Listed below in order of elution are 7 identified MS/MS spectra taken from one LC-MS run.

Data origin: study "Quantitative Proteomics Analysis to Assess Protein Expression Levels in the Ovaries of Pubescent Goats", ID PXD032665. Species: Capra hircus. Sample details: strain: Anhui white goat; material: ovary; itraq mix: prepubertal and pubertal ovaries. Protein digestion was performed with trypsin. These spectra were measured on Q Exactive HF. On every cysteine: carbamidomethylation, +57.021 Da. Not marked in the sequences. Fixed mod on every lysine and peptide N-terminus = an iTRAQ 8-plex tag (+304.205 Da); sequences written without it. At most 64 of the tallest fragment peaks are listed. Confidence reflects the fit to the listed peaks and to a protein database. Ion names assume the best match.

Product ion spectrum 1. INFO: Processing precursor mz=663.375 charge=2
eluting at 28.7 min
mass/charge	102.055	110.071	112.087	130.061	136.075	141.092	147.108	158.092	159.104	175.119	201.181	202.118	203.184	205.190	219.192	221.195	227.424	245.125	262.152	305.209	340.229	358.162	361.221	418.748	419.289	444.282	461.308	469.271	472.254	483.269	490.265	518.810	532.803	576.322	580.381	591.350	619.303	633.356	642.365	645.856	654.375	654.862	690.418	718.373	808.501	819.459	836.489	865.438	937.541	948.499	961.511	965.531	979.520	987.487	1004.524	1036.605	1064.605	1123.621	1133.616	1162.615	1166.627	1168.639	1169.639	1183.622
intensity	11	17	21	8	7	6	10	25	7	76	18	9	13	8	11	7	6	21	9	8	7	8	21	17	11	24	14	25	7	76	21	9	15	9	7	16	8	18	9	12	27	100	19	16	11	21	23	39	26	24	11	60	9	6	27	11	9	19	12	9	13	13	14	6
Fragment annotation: 102.055 -> immonium E, 112.087 -> immonium R-NH3, 158.092 -> y1-NH3+, 175.119 -> y1+, 245.125 -> y2-NH3+, 262.152 -> y2+, 358.162 -> int(VEE), 361.221 -> y3+, 418.748 -> b4++, 461.308 -> b1+, 472.254 -> y4-H2O+, 483.269 -> b5++, 490.265 -> y4+, 532.803 -> b6++, 576.322 -> b7++, 580.381 -> a2+, 591.350 -> b2-NH3+, 619.303 -> y5+, 654.375 -> precursor-H2O++, 654.862 -> precursor-NH3++, 690.418 -> b3-NH3+, 718.373 -> y6+, 808.501 -> a4+, 819.459 -> b4-NH3+, 836.489 -> b4+, 865.438 -> y7+, 937.541 -> a5+, 948.499 -> b5-NH3+, 965.531 -> b5+, 1036.605 -> a6+, 1064.605 -> b6+, 1133.616 -> b7-H2O+
Proposed peptides:
  RFVEEVSR, near certain
Calculated mass: 1324.7406 Da | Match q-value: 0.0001 | Protein: Collagen type VI alpha 2 chain (COL6A2, A0A8C2P5N3) | Location: 927-934

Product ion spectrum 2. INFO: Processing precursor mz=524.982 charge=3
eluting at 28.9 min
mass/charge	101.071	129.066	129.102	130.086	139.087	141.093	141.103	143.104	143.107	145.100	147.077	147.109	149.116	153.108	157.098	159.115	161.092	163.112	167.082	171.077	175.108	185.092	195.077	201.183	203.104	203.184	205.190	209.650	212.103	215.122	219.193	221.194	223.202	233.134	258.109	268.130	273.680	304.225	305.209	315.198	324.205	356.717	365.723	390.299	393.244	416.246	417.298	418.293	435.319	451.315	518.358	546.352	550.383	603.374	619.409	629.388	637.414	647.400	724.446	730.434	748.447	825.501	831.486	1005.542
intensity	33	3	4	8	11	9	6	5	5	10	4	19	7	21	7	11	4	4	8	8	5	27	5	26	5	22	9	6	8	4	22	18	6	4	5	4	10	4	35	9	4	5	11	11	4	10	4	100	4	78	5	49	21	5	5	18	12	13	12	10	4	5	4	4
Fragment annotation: 101.071 -> immonium Q, 305.209 -> tag ion, 390.299 -> a1+, 418.293 -> b1+, 451.315 -> y1+, 518.358 -> a2+, 546.352 -> b2+, 550.383 -> y2+, 619.409 -> a3+, 629.388 -> b3-H2O+, 637.414 -> y3+, 647.400 -> b3+, 724.446 -> y4+, 730.434 -> b4-H2O+, 748.447 -> b4+, 831.486 -> b5-H2O+, 1005.542 -> b7-H2O+
Proposed peptides:
  IQTTTSSVK, near certain
Calculated mass: 1571.9344 Da | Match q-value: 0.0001

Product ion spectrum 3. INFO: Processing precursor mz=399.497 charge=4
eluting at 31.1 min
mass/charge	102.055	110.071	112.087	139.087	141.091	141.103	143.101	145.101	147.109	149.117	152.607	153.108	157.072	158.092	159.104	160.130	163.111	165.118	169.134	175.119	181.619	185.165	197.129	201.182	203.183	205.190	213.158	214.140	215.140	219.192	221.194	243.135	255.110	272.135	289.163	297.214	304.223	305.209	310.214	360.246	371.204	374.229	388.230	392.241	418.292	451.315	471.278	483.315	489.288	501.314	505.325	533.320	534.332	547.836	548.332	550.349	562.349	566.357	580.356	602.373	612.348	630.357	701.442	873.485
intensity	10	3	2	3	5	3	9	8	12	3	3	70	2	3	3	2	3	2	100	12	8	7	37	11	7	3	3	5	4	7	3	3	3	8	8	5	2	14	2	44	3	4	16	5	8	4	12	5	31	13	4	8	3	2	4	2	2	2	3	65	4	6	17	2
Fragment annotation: 102.055 -> immonium E, 112.087 -> immonium R-NH3, 158.092 -> y1-NH3+, 175.119 -> y1+, 272.135 -> y2-NH3+, 289.163 -> y2+, 371.204 -> y3-NH3+, 388.230 -> y3+, 418.292 -> b1+, 483.315 -> b3++, 501.314 -> y4+, 505.325 -> a2+, 533.320 -> b2+, 547.836 -> b4++, 612.348 -> y5-H2O+, 630.357 -> y5+
Proposed peptides:
  IDKELVNR, very likely
Calculated mass: 1593.9664 Da | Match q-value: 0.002

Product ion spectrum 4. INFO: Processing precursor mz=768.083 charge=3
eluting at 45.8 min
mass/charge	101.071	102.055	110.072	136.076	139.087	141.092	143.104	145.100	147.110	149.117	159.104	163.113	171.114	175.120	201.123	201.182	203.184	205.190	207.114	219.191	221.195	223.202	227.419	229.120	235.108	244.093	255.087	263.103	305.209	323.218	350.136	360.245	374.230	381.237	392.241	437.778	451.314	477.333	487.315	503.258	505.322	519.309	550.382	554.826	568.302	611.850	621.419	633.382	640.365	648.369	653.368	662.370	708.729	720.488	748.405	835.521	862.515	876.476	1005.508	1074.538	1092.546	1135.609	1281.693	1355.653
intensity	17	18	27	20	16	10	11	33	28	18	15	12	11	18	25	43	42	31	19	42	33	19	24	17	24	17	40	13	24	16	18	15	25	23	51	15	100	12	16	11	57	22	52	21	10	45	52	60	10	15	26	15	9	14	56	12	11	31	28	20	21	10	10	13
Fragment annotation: 101.071 -> immonium Q, 102.055 -> immonium E, 305.209 -> tag ion, 392.241 -> b1+, 451.314 -> y1+, 477.333 -> a2+, 487.315 -> b2-H2O+, 505.322 -> b2+, 550.382 -> y2+, 621.419 -> y3+, 633.382 -> b3+, 640.365 -> y9-H2O++, 720.488 -> y4+, 748.405 -> b4+, 835.521 -> y5+, 876.476 -> b5+, 1005.508 -> b6+, 1074.538 -> b7-H2O+, 1092.546 -> b7+
Proposed peptides:
  SIQDQESFDLDVAVK, near certain
Calculated mass: 2301.2314 Da | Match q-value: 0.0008

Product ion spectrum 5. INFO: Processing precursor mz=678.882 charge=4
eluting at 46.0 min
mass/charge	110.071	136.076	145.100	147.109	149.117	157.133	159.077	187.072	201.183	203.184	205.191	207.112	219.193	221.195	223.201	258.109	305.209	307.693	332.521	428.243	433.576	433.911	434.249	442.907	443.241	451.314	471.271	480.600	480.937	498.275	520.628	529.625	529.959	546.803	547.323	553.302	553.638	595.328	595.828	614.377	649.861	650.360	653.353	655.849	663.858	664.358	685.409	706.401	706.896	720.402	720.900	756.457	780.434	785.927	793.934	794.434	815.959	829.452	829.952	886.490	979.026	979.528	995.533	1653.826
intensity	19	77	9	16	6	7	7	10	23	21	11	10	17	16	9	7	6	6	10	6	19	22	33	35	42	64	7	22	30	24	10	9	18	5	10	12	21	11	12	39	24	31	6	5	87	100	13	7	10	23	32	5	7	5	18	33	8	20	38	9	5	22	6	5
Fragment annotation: 110.071 -> immonium H, 136.076 -> immonium Y, 159.077 -> int(AD-CO), 187.072 -> int(AD), 258.109 -> int(ADA), 305.209 -> tag ion, 307.693 -> y2++, 434.249 -> b1+, 442.907 -> b8+++, 443.241 -> b8+++ isotope, 451.314 -> y1+, 480.600 -> b9+++, 480.937 -> b9+++ isotope, 498.275 -> b5++, 529.625 -> b10+++, 546.803 -> b6++, 553.302 -> b11+++, 553.638 -> b11+++ isotope, 595.328 -> b7++, 595.828 -> b7++ isotope, 614.377 -> y2+, 663.858 -> b8++, 664.358 -> b8++ isotope, 685.409 -> y3+, 720.402 -> b9++, 720.900 -> b9++ isotope, 756.457 -> y4+, 793.934 -> b10++, 794.434 -> b10++ isotope, 829.452 -> b11++, 829.952 -> b11++ isotope, 979.026 -> b14++, 995.533 -> b5+
Proposed peptides:
  ELYERPPHLFAIADAAYK, very likely
Calculated mass: 2711.4896 Da | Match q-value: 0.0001

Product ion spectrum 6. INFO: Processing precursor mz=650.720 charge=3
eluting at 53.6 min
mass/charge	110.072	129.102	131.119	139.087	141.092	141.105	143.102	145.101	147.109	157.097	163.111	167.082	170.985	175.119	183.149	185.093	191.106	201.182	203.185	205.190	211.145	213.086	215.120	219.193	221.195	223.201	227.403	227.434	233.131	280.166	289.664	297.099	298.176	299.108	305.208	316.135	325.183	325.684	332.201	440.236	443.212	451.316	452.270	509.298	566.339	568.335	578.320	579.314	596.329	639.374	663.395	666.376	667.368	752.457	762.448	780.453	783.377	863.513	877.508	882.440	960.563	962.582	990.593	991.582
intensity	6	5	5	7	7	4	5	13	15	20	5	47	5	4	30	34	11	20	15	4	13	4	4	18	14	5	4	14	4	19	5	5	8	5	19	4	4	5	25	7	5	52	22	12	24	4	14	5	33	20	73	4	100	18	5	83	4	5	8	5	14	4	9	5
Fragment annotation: 157.097 -> int(PS-CO), 167.082 -> int(PS-H2O), 183.149 -> int(IP-CO), 185.093 -> int(PS), 211.145 -> int(IP), 213.086 -> int(PD), 280.166 -> int(IPS-H2O), 298.176 -> int(IPS), 305.208 -> tag ion, 332.201 -> y3++, 451.316 -> y1+, 509.298 -> b2+, 566.339 -> y2+, 568.335 -> a3+, 578.320 -> b3-H2O+, 596.329 -> b3+, 639.374 -> a4+, 663.395 -> y3+, 667.368 -> b4+, 752.457 -> a5+, 762.448 -> b5-H2O+, 780.453 -> b5+, 863.513 -> y5+, 877.508 -> b6+, 960.563 -> y6+, 990.593 -> b7+
Proposed peptides:
  FGSAIPIPSLPDK, near certain
Calculated mass: 1949.1447 Da | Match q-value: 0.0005

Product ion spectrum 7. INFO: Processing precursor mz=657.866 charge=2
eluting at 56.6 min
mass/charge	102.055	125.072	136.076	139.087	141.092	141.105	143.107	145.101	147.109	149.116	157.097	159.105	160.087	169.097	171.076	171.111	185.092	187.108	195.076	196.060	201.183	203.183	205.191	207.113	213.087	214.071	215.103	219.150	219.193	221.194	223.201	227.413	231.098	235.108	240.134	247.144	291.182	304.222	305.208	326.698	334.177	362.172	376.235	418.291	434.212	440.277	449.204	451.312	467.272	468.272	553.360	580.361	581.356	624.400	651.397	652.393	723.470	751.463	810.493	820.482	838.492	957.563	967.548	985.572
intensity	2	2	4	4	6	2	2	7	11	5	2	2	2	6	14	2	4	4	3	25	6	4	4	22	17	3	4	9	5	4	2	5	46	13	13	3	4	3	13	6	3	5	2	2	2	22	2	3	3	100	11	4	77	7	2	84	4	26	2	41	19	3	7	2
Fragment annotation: 136.076 -> immonium Y, 169.097 -> int(VS-H2O), 171.111 -> int(AV), 187.108 -> int(VS), 207.113 -> int(SF-CO), 213.087 -> y2-H2O+, 215.103 -> int(VD), 219.150 -> int(FV-CO), 231.098 -> y2+, 235.108 -> int(SF), 247.144 -> int(FV), 305.208 -> tag ion, 334.177 -> int(VSF), 362.172 -> int(FVD), 440.277 -> a1+, 468.272 -> b1+, 553.360 -> a2+, 581.356 -> b2+, 624.400 -> a3+, 652.393 -> b3+, 723.470 -> a4+, 751.463 -> b4+, 810.493 -> a5+, 820.482 -> b5-H2O+, 838.492 -> b5+, 957.563 -> a6+, 967.548 -> b6-H2O+, 985.572 -> b6+
Proposed peptides:
  YIAVSFVDP, near certain
Calculated mass: 1313.7174 Da | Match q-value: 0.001 | Protein: Procollagen-lysine,2-oxoglutarate 5-dioxygenase 1 (PLOD1, A0A8C2XYH0) | Location: 718-726